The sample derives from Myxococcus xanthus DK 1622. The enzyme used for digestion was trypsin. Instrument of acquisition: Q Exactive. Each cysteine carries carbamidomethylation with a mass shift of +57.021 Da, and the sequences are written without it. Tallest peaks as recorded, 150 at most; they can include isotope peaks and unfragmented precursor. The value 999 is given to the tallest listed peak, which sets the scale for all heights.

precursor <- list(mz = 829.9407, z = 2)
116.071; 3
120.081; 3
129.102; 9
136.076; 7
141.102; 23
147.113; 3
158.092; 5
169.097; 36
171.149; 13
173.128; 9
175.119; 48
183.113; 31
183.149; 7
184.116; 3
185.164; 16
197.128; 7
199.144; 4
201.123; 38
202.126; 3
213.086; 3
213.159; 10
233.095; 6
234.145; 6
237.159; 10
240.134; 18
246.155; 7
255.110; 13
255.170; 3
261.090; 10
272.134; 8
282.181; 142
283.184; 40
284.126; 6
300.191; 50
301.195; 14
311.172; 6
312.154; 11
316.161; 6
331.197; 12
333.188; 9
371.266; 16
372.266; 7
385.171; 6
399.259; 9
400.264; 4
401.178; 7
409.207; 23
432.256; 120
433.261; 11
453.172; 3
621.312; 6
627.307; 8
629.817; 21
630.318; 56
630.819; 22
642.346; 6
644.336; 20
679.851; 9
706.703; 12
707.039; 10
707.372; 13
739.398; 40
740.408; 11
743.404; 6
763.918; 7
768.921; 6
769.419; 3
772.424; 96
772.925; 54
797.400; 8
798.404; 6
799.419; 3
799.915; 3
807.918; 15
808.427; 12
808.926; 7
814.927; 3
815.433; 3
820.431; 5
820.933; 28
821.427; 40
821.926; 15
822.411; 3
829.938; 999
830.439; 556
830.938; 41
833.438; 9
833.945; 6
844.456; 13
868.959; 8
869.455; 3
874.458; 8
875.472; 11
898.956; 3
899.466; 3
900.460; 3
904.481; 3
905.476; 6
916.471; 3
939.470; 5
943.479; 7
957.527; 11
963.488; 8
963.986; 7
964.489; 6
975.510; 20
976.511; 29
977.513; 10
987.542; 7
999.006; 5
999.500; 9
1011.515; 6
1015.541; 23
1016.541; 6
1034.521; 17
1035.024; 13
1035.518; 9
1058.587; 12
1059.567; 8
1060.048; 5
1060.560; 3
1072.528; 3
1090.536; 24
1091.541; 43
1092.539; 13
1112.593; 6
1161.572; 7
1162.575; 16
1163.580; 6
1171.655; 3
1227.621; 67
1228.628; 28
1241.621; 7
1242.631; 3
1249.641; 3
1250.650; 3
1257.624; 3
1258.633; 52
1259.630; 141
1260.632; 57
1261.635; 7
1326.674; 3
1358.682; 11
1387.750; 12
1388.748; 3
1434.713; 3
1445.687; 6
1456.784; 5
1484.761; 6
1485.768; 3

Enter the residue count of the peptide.
Residues: 15.

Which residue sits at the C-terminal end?
R, arginine.

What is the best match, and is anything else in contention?
DRESLTLTVPDVSAR, probability 0.99

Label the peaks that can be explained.
y1+ (175.119); y2+ (246.155); y3+ (333.188); y4+ (432.256); y6+ (644.336); y7+ (743.404); y8+ (844.456); y9+ (957.527); y10+ (1058.587); y11+ (1171.655); y13+ (1387.750); y14++ (772.424); b2+ (272.134); b3+ (401.178); b7+ (815.433); b8+ (916.471); b9+ (1015.541); b10+ (1112.593); b11+ (1227.621); b13++ (707.372); b14+ (1484.761); y1-NH3+ (158.092); y3-NH3+ (316.161); y6-NH3+ (627.307); y14-NH3++ (763.918); b2-NH3+ (255.110); a9+ (987.542); precursor-H2O++ (820.933); precursor-NH3++ (821.427); precursor++ (829.938); internal-VPD (312.154); y4+ 13C (433.261); y14++ 13C (772.925); precursor-NH3++ 13C (821.926); precursor++ 13C (830.439); precursor++ 13C2 (830.938); b9+ 13C (1016.541); b11+ 13C (1228.628); y13+ 13C (1388.748); b14+ 13C (1485.768)
Looks chimeric with: MEPIPRPPGM[Oxidation]KDAPPPAEAAPAAAAEPPVDPSK/4 at m/z 830.42, with y1+ (147.113); y2+ (234.145); b2+ (261.090); y3+ (331.197); y6+ (642.346); y7+ (739.398); b9+ (975.510); y13+ (1249.641)